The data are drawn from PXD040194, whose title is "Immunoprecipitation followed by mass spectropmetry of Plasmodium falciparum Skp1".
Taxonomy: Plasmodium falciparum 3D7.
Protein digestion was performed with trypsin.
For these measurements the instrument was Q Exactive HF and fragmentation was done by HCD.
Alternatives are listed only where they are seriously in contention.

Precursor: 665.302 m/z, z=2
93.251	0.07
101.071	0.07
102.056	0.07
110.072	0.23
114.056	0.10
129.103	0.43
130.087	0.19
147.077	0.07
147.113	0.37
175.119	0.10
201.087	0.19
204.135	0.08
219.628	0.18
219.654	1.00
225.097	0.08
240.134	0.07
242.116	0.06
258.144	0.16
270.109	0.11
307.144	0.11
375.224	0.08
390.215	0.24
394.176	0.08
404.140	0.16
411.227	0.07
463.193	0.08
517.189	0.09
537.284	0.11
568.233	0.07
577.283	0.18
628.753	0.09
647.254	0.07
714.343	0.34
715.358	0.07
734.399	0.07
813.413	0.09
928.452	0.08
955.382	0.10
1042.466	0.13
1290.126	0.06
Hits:
* [Acetyl]-ASSNDVHSDVEK (very high, 99%)
Intensity explained: 49% | Bonds covered: 7 of 11 | Observed mass: 1328.589 Da
Peak annotations: 102.056 = imm. E, 110.072 = imm. H, 114.056 = b1, 129.103 = y1-H2O, 130.087 = y1-NH3, 147.113 = y1, 201.087 = b2, 225.097 = internal HS, 258.144 = y2-H2O, 270.109 = b3-H2O, 375.224 = y3, 404.140 = internal SSND, 517.189 = b5, 577.283 = y5, 714.343 = y6, 813.413 = y7, 955.382 = b9